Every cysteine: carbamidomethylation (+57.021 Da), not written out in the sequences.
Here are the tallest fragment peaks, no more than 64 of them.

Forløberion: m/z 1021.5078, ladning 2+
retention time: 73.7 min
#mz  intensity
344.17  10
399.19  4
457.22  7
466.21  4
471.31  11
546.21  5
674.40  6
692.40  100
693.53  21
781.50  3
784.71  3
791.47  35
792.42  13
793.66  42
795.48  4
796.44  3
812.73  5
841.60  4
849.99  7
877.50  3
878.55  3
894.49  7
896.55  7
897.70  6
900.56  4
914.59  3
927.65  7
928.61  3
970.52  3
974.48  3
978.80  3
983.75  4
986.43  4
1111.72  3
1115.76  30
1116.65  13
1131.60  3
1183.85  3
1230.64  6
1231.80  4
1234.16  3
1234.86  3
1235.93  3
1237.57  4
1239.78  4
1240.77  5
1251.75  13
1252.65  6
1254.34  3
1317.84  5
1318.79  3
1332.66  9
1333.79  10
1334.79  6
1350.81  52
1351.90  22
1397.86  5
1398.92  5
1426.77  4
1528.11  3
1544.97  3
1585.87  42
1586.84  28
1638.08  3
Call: TLEIPGNSDPNIVPEGDFK
Assignment confidence: confident, 99%
Other possibilities: none
Modified residues: none
Elemental formula: C90H140N22O32
Theoretical neutral mass: 2041.0004 Da
Explained intensity: 79%
Cleavages seen: 9 of 18
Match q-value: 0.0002
Precursor neutral mass: 2041.001 Da
Residues whose order the peaks leave open: T1-L2, P5-N7, P10-I12, P14-E15, G16-K19
Matched peaks: 466.21 y4; 692.40 y6; 791.47 y7; 1115.76 y10; 1230.64 y11; 1317.84 y12; 1585.87 y15; 793.66 y15++; 849.99 y16++; 914.59 y17++; 344.17 b3; 457.22 b4; 927.65 b9; 1251.75 b12; 1350.81 b13; 674.40 y6-H2O; 795.48 b8-NH3; 1332.66 b13-H2O; 1333.79 b13-NH3; 693.53 y6 isotope; 792.42 y7 isotope; 928.61 b9 isotope; 1116.65 y10 isotope; 1231.80 y11 isotope; 1252.65 b12 isotope; 1318.79 y12 isotope; 1334.79 b13-NH3 isotope; 1351.90 b13 isotope; 1586.84 y15 isotope

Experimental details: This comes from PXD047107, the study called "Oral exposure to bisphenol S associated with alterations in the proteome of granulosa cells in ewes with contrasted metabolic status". This sample is of Ovis aries origin. The sample: strain: Ile-de-France; material: granulosa cells from preovulatory follicles; fraction: gel band 1. Digestion enzyme: trypsin. The peptides were measured on LTQ Orbitrap Velos. Fragment masses are of low resolution, good to about 0.5 m/z.